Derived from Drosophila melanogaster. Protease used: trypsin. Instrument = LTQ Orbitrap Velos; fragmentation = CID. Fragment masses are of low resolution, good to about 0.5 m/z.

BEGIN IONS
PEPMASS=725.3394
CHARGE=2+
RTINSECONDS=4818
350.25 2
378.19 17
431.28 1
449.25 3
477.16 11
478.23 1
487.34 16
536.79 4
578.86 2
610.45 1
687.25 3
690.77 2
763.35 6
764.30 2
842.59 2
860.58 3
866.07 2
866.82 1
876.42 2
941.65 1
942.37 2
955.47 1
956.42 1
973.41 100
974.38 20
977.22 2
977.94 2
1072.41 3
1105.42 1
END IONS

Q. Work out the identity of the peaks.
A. 378.19 = b(3), 449.25 = a(4), 477.16 = b(4), 478.23 = b(4) 13C, 487.34 = y(9)(2+), 536.79 = y(10)(2+), 687.25 = b(6), 763.35 = y(7), 764.30 = y(7) 13C, 973.41 = y(9), 974.38 = y(9) 13C, 1072.41 = y(10), 1105.42 = b(10)

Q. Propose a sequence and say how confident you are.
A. {"DDFVPLGNC[Carbamidomethyl]SPTK": 0.99}